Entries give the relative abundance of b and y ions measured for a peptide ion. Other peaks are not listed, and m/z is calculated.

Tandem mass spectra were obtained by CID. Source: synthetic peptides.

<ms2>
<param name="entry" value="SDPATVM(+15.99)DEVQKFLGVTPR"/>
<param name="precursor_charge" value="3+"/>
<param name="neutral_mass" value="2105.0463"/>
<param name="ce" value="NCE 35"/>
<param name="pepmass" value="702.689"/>
<mz>203.07 265.16 272.17 300.12 321.70 371.16 373.22 395.23 459.28 472.20 472.29 523.31 529.31 571.27 572.85 637.37 642.39 659.30 694.88 732.84 768.40 789.38 789.46 817.89 817.93 833.33 867.42 868.46 903.97 917.56 917.95 952.50 962.38 966.47 1010.01 1045.62 1061.45 1144.68 1273.73 1317.60 1464.67</mz>
<i>0.01 0.01 0.04 0.02 0.01 0.06 0.10 0.03 0.06 0.19 0.19 0.03 0.84 0.18 0.10 0.15 0.38 0.19 0.09 0.37 0.38 1.00 1.00 0.59 0.59 0.07 0.21 0.27 0.33 0.08 0.08 0.87 0.07 0.09 0.02 0.01 0.04 0.02 0.01 0.01 0.01</i>
<annotation>"b2+" "y5++" "y2+" "b3+" "y6++" "b4+" "y3+" "y7++" "y8++" "b5+" "y4+" "y9++" "y5+" "b6+" "y10++" "y11++" "y6+" "b12++" "y12++" "b13++" "y13++" "b14++" "y7+" "b15++" "y14++" "b8+" "b16++" "y15++" "y16++" "y8+" "b17++" "y17++" "b9+" "b18++" "y18++" "y9+" "b10+" "y10+" "y11+" "b12+" "b13+"</annotation>
</ms2>

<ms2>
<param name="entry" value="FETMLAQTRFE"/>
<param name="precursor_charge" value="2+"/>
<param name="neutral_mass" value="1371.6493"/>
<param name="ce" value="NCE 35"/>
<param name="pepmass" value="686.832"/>
<mz>277.12 295.13 376.19 378.17 432.73 451.23 498.25 509.21 539.77 548.78 552.28 613.30 613.31 622.29 680.34 693.33 751.37 821.39 864.46 922.43 995.50 1078.54 1096.55 1225.59 1225.60</mz>
<i>0.17 0.44 0.01 0.16 0.02 0.34 0.03 0.07 0.45 0.14 0.56 0.34 0.34 0.29 0.15 0.06 0.97 0.21 0.45 0.15 0.19 1.00 0.35 0.09 0.09</i>
<annotation>"b2+" "y2+" "y6++" "b3+" "y7++" "y3+" "y8++" "b4+" "b9++" "y9++" "y4+" "y10++" "b10++" "b5+" "y5+" "b6+" "y6+" "b7+" "y7+" "b8+" "y8+" "b9+" "y9+" "y10+" "b10+"</annotation>
</ms2>

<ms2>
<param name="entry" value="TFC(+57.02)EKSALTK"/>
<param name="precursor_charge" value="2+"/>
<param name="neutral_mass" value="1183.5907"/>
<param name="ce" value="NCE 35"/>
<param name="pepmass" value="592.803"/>
<mz>248.16 249.12 260.16 324.21 361.24 377.17 409.15 432.28 468.74 469.23 519.31 538.20 542.28 647.41 666.29 753.32 776.45 824.36 936.48 937.44 1038.49 1083.55</mz>
<i>0.09 0.09 0.01 0.01 0.04 0.01 0.05 0.06 1.00 1.00 0.26 0.09 0.25 0.23 0.04 0.03 0.27 0.04 0.60 0.37 0.12 0.01</i>
<annotation>"y2+" "b2+" "y5++" "y6++" "y3+" "b6++" "b3+" "y4+" "y8++" "b8++" "y5+" "b4+" "y9++" "y6+" "b5+" "b6+" "y7+" "b7+" "y8+" "b8+" "b9+" "y9+"</annotation>
</ms2>

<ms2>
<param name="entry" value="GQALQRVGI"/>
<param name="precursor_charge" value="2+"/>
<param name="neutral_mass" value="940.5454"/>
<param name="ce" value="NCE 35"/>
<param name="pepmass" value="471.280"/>
<mz>186.09 189.12 257.12 288.19 327.69 343.22 370.21 377.22 378.74 405.73 442.77 444.29 498.27 572.35 654.37 685.44 753.44 756.47 810.46</mz>
<i>0.47 0.34 0.48 0.11 0.01 0.04 0.34 0.11 0.10 0.61 0.08 0.50 0.15 0.74 0.23 0.63 0.73 1.00 0.17</i>
<annotation>"b2+" "y2+" "b3+" "y3+" "b6++" "y6++" "b4+" "b7++" "y7++" "b8++" "y8++" "y4+" "b5+" "y5+" "b6+" "y6+" "b7+" "y7+" "b8+"</annotation>
</ms2>

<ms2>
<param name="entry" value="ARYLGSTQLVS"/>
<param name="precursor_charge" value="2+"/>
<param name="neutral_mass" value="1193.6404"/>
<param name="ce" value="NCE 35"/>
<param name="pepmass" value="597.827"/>
<mz>205.12 228.15 281.16 318.20 375.20 391.21 439.23 446.26 495.77 504.29 545.31 547.31 561.31 562.31 634.34 648.35 691.36 749.39 804.45 877.45 967.51 990.54 1089.61</mz>
<i>0.03 0.01 0.01 0.01 0.01 0.01 0.02 0.01 0.27 0.04 1.00 0.02 0.02 0.02 0.01 0.02 0.02 0.02 0.01 0.05 0.01 0.18 0.01</i>
<annotation>"y2+" "b2+" "b5++" "y3+" "b7++" "b3+" "b8++" "y4+" "b9++" "b4+" "b10++" "y5+" "b5+" "y10++" "y6+" "b6+" "y7+" "b7+" "y8+" "b8+" "y9+" "b9+" "b10+"</annotation>
</ms2>

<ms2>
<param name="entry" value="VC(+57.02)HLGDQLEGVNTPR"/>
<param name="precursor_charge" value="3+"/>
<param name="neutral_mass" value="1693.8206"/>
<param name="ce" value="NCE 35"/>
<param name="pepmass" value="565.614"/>
<mz>175.12 187.11 199.09 244.13 260.11 272.17 293.67 322.18 341.65 373.22 386.70 397.17 405.68 487.26 507.27 510.25 555.26 567.27 586.33 593.30 604.79 643.35 649.84 661.81 682.30 712.34 718.37 760.86 772.39 798.38 810.36 885.48 923.44 1013.54 1052.48 1109.50 1128.56 1208.57 1322.62</mz>
<i>0.01 0.01 0.01 0.01 0.01 0.10 0.01 0.02 0.02 0.12 0.10 0.05 0.09 0.57 0.03 0.06 0.25 0.01 0.16 0.01 0.26 1.00 0.03 0.09 0.07 0.08 0.04 0.02 0.47 0.02 0.16 0.05 0.15 0.01 0.05 0.03 0.01 0.01 0.01</i>
<annotation>"y1+" "y3++" "b3++" "y4++" "b2+" "y2+" "y5++" "y6++" "b6++" "y3+" "y7++" "b3+" "b7++" "y4+" "y9++" "b4+" "b10++" "b5+" "y5+" "y11++" "b11++" "y6+" "y12++" "b12++" "b6+" "b13++" "y13++" "b14++" "y7+" "y14++" "b7+" "y8+" "b8+" "y9+" "b9+" "b10+" "y10+" "b11+" "b12+"</annotation>
</ms2>

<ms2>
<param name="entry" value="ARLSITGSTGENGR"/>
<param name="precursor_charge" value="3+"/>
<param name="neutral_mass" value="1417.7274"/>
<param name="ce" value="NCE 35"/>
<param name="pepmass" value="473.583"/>
<mz>171.12 175.12 228.15 232.14 238.12 266.63 271.18 317.15 321.70 341.23 346.18 350.21 360.67 389.18 393.73 428.26 439.70 444.25 475.23 496.24 532.25 537.28 541.35 594.30 596.30 622.82 633.30 642.39 674.35 699.41 720.33 777.35 786.45 887.49 944.52</mz>
<i>0.01 0.02 0.02 0.03 0.01 0.05 0.01 0.19 0.03 0.04 0.13 0.05 0.06 0.12 0.16 0.04 0.06 0.42 0.01 0.02 1.00 0.16 0.12 0.13 0.06 0.03 0.14 0.12 0.01 0.04 0.02 0.03 0.08 0.02 0.01</i>
<annotation>"b3++" "y1+" "b2+" "y2+" "y4++" "y5++" "b5++" "y6++" "b6++" "b3+" "y3+" "b7++" "y7++" "y8++" "b8++" "b4+" "y9++" "b9++" "y4+" "y10++" "y5+" "b11++" "b5+" "b12++" "y12++" "b13++" "y6+" "b6+" "y13++" "b7+" "y7+" "y8+" "b8+" "b9+" "b10+"</annotation>
</ms2>